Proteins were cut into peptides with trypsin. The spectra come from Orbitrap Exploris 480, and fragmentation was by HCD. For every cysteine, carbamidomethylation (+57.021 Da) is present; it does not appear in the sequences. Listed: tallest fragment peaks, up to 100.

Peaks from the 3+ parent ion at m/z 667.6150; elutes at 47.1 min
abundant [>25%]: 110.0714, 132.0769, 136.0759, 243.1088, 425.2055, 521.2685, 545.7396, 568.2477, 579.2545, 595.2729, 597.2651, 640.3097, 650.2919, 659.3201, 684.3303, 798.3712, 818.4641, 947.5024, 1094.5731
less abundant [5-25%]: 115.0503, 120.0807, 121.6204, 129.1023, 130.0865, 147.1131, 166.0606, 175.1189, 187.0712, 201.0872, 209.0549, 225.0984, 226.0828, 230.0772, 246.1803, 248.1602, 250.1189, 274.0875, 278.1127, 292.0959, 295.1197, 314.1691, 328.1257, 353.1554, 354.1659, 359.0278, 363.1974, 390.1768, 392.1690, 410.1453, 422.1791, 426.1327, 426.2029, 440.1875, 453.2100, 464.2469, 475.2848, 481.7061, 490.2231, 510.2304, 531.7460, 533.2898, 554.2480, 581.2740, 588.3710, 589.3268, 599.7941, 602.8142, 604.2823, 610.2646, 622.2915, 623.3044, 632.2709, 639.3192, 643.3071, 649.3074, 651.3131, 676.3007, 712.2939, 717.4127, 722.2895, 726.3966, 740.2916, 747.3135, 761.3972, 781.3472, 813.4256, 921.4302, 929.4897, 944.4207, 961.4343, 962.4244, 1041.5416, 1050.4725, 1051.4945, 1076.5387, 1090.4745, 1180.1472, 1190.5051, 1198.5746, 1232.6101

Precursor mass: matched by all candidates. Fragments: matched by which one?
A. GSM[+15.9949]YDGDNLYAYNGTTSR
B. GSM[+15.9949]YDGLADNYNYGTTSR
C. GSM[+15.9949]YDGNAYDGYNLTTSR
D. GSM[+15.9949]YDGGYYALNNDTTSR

The answer is B, GSM[+15.9949]YDGLADNYNYGTTSR.

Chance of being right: 99%
Fragment assignments:
- 136.0759: Y immonium
- 175.1189: y1
- 274.0875: b3-H2O
- 292.0959: b3
- 363.1974: y3
- 464.2469: y4
- 521.2685: y5
- 684.3303: y6
- 712.2939: a7
- 740.2916: b7
- 781.3472: y7-NH3
- 798.3712: y7
- 961.4343: y8
- 1190.5051: y10